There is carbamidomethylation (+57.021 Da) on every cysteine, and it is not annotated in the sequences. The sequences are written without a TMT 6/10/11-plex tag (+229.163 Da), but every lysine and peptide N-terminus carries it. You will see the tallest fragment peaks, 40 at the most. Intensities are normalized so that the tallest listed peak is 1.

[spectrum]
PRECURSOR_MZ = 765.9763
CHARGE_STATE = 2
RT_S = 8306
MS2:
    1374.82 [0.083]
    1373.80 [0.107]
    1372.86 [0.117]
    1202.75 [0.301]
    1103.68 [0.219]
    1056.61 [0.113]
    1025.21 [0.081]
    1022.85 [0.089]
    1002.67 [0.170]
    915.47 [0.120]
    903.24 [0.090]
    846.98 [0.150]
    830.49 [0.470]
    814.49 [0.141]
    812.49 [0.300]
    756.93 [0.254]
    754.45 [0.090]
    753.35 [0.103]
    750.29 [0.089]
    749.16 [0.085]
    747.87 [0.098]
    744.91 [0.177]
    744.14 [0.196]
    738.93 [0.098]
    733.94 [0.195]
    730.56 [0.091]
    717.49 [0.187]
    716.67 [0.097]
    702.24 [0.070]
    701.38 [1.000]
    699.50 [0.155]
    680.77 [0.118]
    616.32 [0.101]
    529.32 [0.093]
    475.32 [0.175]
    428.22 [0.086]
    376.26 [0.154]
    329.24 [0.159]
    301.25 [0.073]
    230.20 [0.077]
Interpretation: VVTSTIPEVK (prob. 0.99)
Mods: only the fixed ones
Formula: C64[13C]8H125N13[15N]2O20
Precursor mass error: -3.5 ppm
Cleavages seen: 8 of 9
Observed mass: 1529.938 Da
Specificity: one end was not made by the enzyme
Stretches of unproven order: P7-E8
Matched peaks: 376.26 (y1 +K), 475.32 (y2 +V), 701.38 (y4 +PE), 814.49 (y5 +I), 915.47 (y6 +T), 1002.67 (y7 +S), 1103.68 (y8 +T), 1202.75 (y9 +V), 329.24 (b1 +V), 428.22 (b2 +V), 529.32 (b3 +T), 616.32 (b4 +S), 717.49 (b5 +T), 830.49 (b6 +I), 1056.61 (b8 +PE), 699.50 (b5-H2O), 812.49 (b6-H2O), 301.25 (a1), 756.93 (prec-H2O++), 702.24 (y4 13C)

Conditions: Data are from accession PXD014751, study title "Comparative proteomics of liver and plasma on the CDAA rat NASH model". The sample was sourced from Rattus norvegicus. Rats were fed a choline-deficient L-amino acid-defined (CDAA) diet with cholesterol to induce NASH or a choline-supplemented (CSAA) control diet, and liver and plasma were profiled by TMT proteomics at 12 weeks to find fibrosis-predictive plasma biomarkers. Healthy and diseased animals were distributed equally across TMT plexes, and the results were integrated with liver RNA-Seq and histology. Peptides were produced with trypsin as the protease. Measured on Orbitrap Fusion Lumos (CID). MS2 resolution: low (0.5 m/z tolerance).